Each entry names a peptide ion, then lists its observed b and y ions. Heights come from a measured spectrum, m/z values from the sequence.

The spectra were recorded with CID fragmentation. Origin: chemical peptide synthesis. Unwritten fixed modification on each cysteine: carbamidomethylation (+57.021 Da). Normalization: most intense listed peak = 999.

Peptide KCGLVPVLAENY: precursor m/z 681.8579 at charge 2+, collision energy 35
- 289.133;6 [b(2)]
- 296.124;81 [y(2)]
- 328.183;1 [b(6)^2]
- 346.154;2 [b(3)]
- 425.167;35 [y(3)]
- 434.260;5 [b(8)^2]
- 459.238;80 [b(4)]
- 469.778;18 [b(9)^2]
- 496.204;84 [y(4)]
- 534.299;72 [b(10)^2]
- 558.307;999 [b(5)]
- 591.321;198 [b(11)^2]
- 609.288;130 [y(5)]
- 655.360;20 [b(6)]
- 708.356;15 [y(6)]
- 754.428;179 [b(7)]
- 805.409;927 [y(7)]
- 867.512;235 [b(8)]
- 904.477;81 [y(8)]
- 938.549;177 [b(9)]
- 1017.562;2 [y(9)]
- 1067.592;209 [b(10)]
- 1074.583;9 [y(10)]
- 1181.635;16 [b(11)]
- 1234.614;3 [y(11)]

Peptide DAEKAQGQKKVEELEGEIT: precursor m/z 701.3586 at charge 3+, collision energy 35
- 233.150;31 [y(2)]
- 258.127;2 [b(5)^2]
- 316.114;13 [b(3)]
- 322.156;4 [b(6)^2]
- 362.192;2 [y(3)]
- 414.696;8 [b(8)^2]
- 419.214;8 [y(4)]
- 444.209;5 [b(4)]
- 478.743;5 [b(9)^2]
- 515.246;13 [b(5)]
- 542.791;30 [b(10)^2]
- 548.256;14 [y(5)]
- 592.325;63 [b(11)^2]
- 637.846;11 [y(11)^2]
- 643.305;40 [b(6)]
- 661.340;50 [y(6)]
- 701.875;1 [y(12)^2]
- 721.368;70 [b(13)^2]
- 730.386;8 [y(13)^2]
- 777.910;151 [b(14)^2]
- 790.383;25 [y(7)]
- 794.415;7 [y(14)^2]
- 828.385;61 [b(8)]
- 829.933;21 [y(15)^2]
- 842.431;297 [b(15)^2]
- 870.942;117 [b(16)^2]
- 893.981;28 [y(16)^2]
- 919.425;14 [y(8)]
- 935.463;977 [b(17)^2]
- 956.480;17 [b(9)]
- 958.502;18 [y(17)^2]
- 992.005;999 [b(18)^2]
- 994.021;20 [y(18)^2]
- 1018.494;3 [y(9)]
- 1084.575;4 [b(10)]
- 1146.589;4 [y(10)]
- 1183.643;4 [b(11)]
- 1274.684;1 [y(11)]
- 1312.686;1 [b(12)]
- 1441.728;1 [b(13)]
- 1459.764;1 [y(13)]

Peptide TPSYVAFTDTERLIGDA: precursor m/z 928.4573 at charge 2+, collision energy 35
- 262.103;2 [y(3)]
- 286.140;11 [b(3)]
- 375.187;37 [y(4)]
- 449.203;40 [b(4)]
- 488.271;28 [y(5)]
- 495.249;4 [y(9)^2]
- 548.271;125 [b(5)]
- 619.307;96 [y(11)^2]
- 619.309;96 [b(6)]
- 644.373;95 [y(6)]
- 684.825;298 [b(12)^2]
- 704.359;16 [y(13)^2]
- 741.367;999 [b(13)^2]
- 766.377;89 [b(7)]
- 773.415;51 [y(7)]
- 785.891;13 [y(14)^2]
- 797.909;835 [b(14)^2]
- 826.420;88 [b(15)^2]
- 829.407;33 [y(15)^2]
- 867.425;35 [b(8)]
- 874.463;219 [y(8)]
- 877.933;44 [y(16)^2]
- 883.933;594 [b(16)^2]
- 982.452;92 [b(9)]
- 989.490;206 [y(9)]
- 1083.499;29 [b(10)]
- 1090.537;372 [y(10)]
- 1212.542;40 [b(11)]
- 1237.606;383 [y(11)]
- 1308.643;476 [y(12)]
- 1368.643;99 [b(12)]
- 1407.711;138 [y(13)]
- 1481.727;205 [b(13)]
- 1570.775;33 [y(14)]
- 1594.811;48 [b(14)]
- 1651.833;4 [b(15)]
- 1657.807;24 [y(15)]
- 1754.859;2 [y(16)]

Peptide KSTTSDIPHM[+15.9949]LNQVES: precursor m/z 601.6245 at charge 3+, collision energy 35
- 216.134;1 [b(2)]
- 235.092;42 [y(2)]
- 253.134;1 [b(5)^2]
- 317.182;3 [b(3)]
- 334.161;8 [y(3)]
- 367.190;9 [b(7)^2]
- 418.230;1 [b(4)]
- 462.219;7 [y(4)]
- 484.246;12 [b(9)^2]
- 487.224;5 [y(8)^2]
- 505.262;9 [b(5)]
- 535.750;36 [y(9)^2]
- 557.763;31 [b(10)^2]
- 576.262;11 [y(5)]
- 592.292;28 [y(10)^2]
- 614.306;23 [b(11)^2]
- 620.289;40 [b(6)]
- 649.806;2 [y(11)^2]
- 671.327;53 [b(12)^2]
- 689.346;4 [y(6)]
- 693.322;9 [y(12)^2]
- 733.373;15 [b(7)]
- 735.356;313 [b(13)^2]
- 743.846;40 [y(13)^2]
- 784.891;999 [b(14)^2]
- 794.370;11 [y(14)^2]
- 830.425;20 [b(8)]
- 836.382;7 [y(7)]
- 837.886;49 [y(15)^2]
- 849.412;533 [b(15)^2]
- 973.441;2 [y(8)]
- 1070.494;2 [y(9)]
- 1227.604;1 [b(11)]
- 1341.647;1 [b(12)]

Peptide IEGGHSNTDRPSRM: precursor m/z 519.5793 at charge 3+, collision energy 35
- 150.058;1 [y(1)]
- 197.099;7 [y(3)^2]
- 243.134;93 [b(2)]
- 245.626;3 [y(4)^2]
- 247.622;1 [b(5)^2]
- 291.138;1 [b(6)^2]
- 300.155;8 [b(3)]
- 306.159;1 [y(2)]
- 323.676;68 [y(5)^2]
- 348.159;1 [b(7)^2]
- 357.177;8 [b(4)]
- 381.190;6 [y(6)^2]
- 393.191;1 [y(3)]
- 398.683;1 [b(8)^2]
- 431.714;11 [y(7)^2]
- 456.196;5 [b(9)^2]
- 488.735;19 [y(8)^2]
- 490.244;24 [y(4)]
- 494.236;33 [b(5)]
- 532.251;133 [y(9)^2]
- 534.247;10 [b(10)^2]
- 581.268;4 [b(6)]
- 600.781;103 [y(10)^2]
- 629.291;68 [y(11)^2]
- 646.345;37 [y(5)]
- 657.802;999 [y(12)^2]
- 695.311;4 [b(7)]
- 704.340;7 [b(13)^2]
- 722.323;446 [y(13)^2]
- 761.372;1 [y(6)]
- 796.358;1 [b(8)]
- 911.385;21 [b(9)]